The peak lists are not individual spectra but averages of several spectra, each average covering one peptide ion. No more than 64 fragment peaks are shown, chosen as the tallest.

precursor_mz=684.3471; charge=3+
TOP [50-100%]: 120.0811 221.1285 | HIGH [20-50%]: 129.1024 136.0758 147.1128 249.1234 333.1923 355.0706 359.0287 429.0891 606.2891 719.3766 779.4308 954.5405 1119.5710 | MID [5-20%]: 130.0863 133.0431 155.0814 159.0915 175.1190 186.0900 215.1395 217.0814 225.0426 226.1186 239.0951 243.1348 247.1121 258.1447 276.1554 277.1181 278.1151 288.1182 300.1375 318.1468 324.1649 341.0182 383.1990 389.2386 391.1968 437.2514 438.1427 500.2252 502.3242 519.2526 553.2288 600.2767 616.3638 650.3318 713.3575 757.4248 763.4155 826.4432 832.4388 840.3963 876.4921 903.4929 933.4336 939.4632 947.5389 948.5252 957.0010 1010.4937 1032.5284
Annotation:
147.11 → y1 +K
276.16 → y2 +E
389.24 → y3 +L
502.32 → y4 +L
616.36 → y5 +N
779.43 → y6 +Y
939.46 → y7 +C(+57.02)
1010.49 → y8 +A
277.12 → b2 +FE
600.28 → b5 +SVH
713.36 → b6 +I
826.44 → b7 +L
129.10 → y1-H2O
130.09 → y1-NH3
258.14 → y2-H2O
249.12 → a2
324.16 → internal SVH
391.20 → internal YNL
437.25 → internal SVHI
438.14 → internal C(+57.02)YN
120.08 → imm. F
133.04 → imm. C(cam)
136.08 → imm. Y
Best hit: FESVHILTNAC(+57.02)YNLLEK (confidence 99%)
PTMs: carbamidomethylation on C11
Chemical formula: C92H143N23O28S
Backbone bonds with an ion: 12 of 16
Organism: Escherichia coli
Order not fixed by the main ion series: F1-E2, S3-H5, T8-N9

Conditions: The sample under study is from Escherichia coli. The method of fragmentation was HCD.